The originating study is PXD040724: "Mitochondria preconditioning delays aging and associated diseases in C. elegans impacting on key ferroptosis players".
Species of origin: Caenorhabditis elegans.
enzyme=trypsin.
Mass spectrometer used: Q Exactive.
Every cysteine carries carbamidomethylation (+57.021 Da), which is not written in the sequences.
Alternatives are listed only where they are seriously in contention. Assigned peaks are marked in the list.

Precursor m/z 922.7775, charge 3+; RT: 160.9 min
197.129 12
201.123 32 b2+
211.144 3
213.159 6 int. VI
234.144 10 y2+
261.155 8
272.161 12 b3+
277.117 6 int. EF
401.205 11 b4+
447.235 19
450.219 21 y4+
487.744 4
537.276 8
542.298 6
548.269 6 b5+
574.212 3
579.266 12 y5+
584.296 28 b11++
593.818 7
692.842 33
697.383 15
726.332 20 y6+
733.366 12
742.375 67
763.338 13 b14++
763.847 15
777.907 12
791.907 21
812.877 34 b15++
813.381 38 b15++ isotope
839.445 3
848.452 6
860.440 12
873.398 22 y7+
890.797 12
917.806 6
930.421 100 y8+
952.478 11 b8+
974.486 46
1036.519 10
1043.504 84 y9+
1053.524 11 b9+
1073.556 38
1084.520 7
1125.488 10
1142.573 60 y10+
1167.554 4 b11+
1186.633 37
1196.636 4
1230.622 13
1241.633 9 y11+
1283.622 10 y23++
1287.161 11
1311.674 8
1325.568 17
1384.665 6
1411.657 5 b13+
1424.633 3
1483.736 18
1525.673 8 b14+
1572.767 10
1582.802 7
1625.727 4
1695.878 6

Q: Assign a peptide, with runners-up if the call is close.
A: TVAEFEKFTGGDENVVIGFFESESK - very strong, 99%
Further peaks fit a co-eluting peptide: VPLSSITHFTIDGDVLVNYIHWGGK (3+), giving b2+ 197.13, y3+ 261.16, y4+ 447.24, y6+ 697.38, y7+ 860.44, y8+ 974.49, y9+ 1073.56, y10+ 1186.63, b14+ 1483.74, b15+ 1582.80